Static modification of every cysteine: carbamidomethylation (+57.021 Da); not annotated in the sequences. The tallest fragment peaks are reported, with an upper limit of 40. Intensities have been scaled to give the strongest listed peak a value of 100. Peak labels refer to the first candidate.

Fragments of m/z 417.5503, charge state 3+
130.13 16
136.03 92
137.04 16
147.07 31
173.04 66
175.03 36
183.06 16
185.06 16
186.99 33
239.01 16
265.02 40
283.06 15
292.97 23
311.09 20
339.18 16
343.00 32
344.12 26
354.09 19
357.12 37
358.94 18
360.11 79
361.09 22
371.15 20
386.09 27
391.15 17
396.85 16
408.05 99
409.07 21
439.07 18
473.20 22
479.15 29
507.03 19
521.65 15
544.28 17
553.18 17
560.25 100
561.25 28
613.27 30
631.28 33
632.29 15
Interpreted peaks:
- y(1), 175.03
- y(3), 360.11
- y(4), 473.20
- y(5), 560.25
- y(6), 631.28
- y(10)^2+, 544.28
- b(2), 292.97
- b(3), 408.05
- b(4), 507.03
- b(5)^2+, 311.09
- y(6)-H2O, 613.27
- a(2), 265.02
- a(4), 479.15
- immonium Y, 136.03
- y(3) 13C, 361.09
- b(3) 13C, 409.07
- y(5) 13C, 561.25
- y(6) 13C, 632.29
Likeliest peptide: YEDVLASINAR 99%
PTMs: none
Mass error: -1.0 ppm
Share of listed intensity explained: 59%
Bond coverage: 9 of 10
Protein: phosphoribulokinase (Tery_3654, Q10YF7)
Location: 153-163
Taxon: Trichodesmium erythraeum
Observed mass: 1249.629 Da
Order taken from the database: N9-A10

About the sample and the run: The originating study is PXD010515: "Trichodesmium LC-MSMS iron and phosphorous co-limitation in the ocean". Sample from Trichodesmium erythraeum IMS101. Experimental condition: strain: IMS101. Digestion of the proteins employed trypsin. Instrument = Orbitrap Fusion. Fragments were measured at unit resolution, so match them within 0.5 m/z.